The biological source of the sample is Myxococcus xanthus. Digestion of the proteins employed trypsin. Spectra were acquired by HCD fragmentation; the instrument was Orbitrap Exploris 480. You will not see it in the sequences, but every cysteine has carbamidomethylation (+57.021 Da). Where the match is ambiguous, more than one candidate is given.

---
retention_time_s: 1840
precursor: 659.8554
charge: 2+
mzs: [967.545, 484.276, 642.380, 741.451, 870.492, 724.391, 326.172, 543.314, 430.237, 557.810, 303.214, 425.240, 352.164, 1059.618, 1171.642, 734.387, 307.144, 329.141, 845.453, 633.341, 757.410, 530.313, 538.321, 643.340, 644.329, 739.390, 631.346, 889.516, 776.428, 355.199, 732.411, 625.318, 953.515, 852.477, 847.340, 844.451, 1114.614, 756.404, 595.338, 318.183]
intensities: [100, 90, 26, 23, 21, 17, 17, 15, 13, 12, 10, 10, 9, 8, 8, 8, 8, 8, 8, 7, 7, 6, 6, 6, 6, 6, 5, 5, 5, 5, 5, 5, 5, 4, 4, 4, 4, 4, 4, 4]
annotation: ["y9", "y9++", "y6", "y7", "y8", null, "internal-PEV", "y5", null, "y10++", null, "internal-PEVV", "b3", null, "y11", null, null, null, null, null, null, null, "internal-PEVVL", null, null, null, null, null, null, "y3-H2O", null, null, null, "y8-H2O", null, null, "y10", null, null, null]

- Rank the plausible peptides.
  FGFPEVVLGEPK - very high

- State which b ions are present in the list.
  b3.

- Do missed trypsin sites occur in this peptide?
  None were missed.

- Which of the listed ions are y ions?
  y5, y6, y7, y8, y9, y10 and y11.

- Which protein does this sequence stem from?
  Phosphoribosyl amino imidizole carboxylase-like protein (Q8VQZ2), residues 48 to 59 (not unique: other genes encoding it, 1).